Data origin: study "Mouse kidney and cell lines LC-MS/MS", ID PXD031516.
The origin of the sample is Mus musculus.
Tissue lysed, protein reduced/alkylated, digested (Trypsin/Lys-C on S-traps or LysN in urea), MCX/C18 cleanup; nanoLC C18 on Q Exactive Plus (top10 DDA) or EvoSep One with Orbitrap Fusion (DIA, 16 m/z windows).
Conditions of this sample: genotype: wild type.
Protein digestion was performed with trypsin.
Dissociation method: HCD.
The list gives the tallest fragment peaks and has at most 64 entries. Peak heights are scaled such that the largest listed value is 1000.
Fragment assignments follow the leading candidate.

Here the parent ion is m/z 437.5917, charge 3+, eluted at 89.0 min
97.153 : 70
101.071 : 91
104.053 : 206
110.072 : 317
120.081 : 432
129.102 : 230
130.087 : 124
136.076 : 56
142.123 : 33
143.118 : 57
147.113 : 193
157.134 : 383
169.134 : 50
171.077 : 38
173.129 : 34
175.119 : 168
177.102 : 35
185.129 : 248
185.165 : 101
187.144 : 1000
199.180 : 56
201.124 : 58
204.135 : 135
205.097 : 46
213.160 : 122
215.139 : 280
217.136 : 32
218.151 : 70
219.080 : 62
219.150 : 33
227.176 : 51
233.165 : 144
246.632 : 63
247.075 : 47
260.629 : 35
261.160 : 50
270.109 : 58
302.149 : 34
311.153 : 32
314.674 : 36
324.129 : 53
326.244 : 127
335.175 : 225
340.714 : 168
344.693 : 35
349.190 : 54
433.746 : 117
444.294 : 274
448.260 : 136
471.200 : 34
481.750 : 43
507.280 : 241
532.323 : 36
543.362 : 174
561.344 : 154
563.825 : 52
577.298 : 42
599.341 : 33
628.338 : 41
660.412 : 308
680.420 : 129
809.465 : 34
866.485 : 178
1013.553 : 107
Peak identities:
immonium H 110.072
immonium F 120.081
a2 157.134
y1 175.119
b2 185.129
int. GEH 324.129
y6²⁺ 340.714
y8²⁺ 433.746
y4 444.294
int. FGEH 471.200
y9²⁺ 507.280
y5 543.362
y10²⁺ 563.825
y11²⁺ 599.341
y6 680.420
y7 809.465
y8 866.485
y9 1013.553
Putative peptide: LALFGEHVGVLR
Match confidence: firm, 99%
Also possible: none found
Elemental formula: C61H99N17O15; Precursor mass error: +2.0 ppm; Share of listed intensity explained: 39%; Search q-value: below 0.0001; Source protein: RNA polymerase II-associated protein 1 (Rpap1, Q80TE0); Neutral mass: 1309.753 Da; Residues the ladder does not order: G9-L11